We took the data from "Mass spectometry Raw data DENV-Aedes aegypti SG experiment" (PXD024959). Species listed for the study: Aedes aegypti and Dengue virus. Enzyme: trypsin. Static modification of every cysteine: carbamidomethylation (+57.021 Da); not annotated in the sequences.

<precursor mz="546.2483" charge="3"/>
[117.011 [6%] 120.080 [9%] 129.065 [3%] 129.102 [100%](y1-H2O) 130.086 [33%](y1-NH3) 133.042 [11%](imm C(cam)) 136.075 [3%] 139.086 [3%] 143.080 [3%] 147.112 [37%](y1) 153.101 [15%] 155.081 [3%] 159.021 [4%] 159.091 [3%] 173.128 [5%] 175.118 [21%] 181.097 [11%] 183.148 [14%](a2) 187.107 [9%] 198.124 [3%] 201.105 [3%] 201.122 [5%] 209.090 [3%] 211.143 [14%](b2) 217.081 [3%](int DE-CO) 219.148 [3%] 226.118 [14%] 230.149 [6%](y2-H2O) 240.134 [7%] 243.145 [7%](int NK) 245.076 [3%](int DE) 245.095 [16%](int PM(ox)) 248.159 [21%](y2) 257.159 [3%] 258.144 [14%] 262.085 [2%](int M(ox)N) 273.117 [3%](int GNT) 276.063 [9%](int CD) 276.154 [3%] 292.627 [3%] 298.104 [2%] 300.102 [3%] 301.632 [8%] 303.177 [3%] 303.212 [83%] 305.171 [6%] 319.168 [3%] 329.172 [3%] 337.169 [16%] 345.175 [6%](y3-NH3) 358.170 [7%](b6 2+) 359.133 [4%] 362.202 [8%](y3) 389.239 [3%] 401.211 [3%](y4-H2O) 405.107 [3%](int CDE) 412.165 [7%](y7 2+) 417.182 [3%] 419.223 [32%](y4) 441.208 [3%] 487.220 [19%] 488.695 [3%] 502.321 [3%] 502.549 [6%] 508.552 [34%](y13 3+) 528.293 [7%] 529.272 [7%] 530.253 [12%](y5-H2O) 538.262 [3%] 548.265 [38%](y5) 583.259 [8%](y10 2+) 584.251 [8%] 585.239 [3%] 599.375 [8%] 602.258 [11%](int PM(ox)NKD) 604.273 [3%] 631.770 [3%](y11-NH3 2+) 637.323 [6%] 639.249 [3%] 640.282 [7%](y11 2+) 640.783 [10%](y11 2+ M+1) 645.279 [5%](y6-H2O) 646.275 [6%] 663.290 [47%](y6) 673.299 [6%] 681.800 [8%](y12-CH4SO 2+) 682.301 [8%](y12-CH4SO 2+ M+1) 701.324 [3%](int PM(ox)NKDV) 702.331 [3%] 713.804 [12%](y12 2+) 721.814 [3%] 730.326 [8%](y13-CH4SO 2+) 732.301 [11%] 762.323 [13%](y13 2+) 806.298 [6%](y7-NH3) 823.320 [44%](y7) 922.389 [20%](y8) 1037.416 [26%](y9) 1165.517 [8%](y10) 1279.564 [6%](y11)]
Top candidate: LPM(ox)NKDVCDEGNTK
Reliability: very high
PTMs: oxidation on M3 | Calculated monoisotopic mass: 1635.7233 Da | Matched intensity: 63% | Backbone bonds with an ion: 13 of 13 | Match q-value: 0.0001 | Taxon: Bos taurus | Residues whose order the peaks leave open: none